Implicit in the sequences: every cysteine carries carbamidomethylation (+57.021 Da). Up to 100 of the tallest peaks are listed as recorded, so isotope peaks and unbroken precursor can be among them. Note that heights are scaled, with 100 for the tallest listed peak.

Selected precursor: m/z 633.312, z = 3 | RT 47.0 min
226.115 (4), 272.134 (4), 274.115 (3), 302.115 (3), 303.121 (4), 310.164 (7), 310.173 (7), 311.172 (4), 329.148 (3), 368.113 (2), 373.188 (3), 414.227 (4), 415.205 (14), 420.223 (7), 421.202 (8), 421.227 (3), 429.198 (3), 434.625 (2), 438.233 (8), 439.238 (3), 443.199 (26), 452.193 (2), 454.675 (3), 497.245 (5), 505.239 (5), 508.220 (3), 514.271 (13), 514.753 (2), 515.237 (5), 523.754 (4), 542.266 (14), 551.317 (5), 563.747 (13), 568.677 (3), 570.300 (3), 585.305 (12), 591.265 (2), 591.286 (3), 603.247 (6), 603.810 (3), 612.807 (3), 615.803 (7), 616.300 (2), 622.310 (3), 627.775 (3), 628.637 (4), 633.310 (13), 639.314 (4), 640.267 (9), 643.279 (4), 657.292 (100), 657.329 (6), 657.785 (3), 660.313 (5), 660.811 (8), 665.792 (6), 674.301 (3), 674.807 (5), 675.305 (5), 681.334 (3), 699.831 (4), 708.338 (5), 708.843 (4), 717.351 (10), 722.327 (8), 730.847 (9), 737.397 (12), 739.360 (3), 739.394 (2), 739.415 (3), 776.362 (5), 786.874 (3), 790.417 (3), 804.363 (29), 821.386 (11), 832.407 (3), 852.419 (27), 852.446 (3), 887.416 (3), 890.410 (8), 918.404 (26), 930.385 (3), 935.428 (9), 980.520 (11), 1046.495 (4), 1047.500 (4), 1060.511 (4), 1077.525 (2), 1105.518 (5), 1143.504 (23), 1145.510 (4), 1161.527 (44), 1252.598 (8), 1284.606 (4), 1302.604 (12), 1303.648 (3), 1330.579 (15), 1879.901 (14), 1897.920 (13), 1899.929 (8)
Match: RDGNVDFNKDWIQYK
Certainty: near certain
Calculated mass: 1896.9119 Da; Bonds covered: 11 of 14; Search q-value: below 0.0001; Residues whose order the peaks leave open: R1-D2, G3-N4, Y14-K15
Peaks accounted for: 310.173 y(2); 438.233 y(3); 551.317 y(4); 737.397 y(5); 852.419 y(6); 980.520 y(7); 272.134 b(2); 443.199 b(4); 542.266 b(5); 657.292 b(6); 329.148 b(6)²⁺; 804.363 b(7); 918.404 b(8); 1046.495 b(9); 523.754 b(9)²⁺; 1161.527 b(10); 674.301 b(11)²⁺; 730.847 b(12)²⁺; 420.223 y(3)-H2O; 421.202 y(3)-NH3; 1077.525 y(8)-NH3; 612.807 y(9)-NH3²⁺; 640.267 b(6)-NH3; 514.753 b(9)-H2O²⁺; 515.237 b(9)-NH3²⁺; 1143.504 b(10)-H2O; 1330.579 b(11)-NH3; 665.792 b(11)-NH3²⁺; 722.327 b(12)-NH3²⁺; 415.205 a(4); 514.271 a(5); 776.362 a(7); 890.410 a(8); 633.310 prec³⁺; 1897.920 prec; 302.115 int. DW; 505.239 int. DFNK; 591.286 int. WIQY; 421.227 y(3)-H2O 13C; 439.238 y(3) 13C; 1047.500 b(9) 13C

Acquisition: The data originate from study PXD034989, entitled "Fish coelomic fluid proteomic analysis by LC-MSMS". Digested with trypsin. These spectra were measured on timsTOF Pro.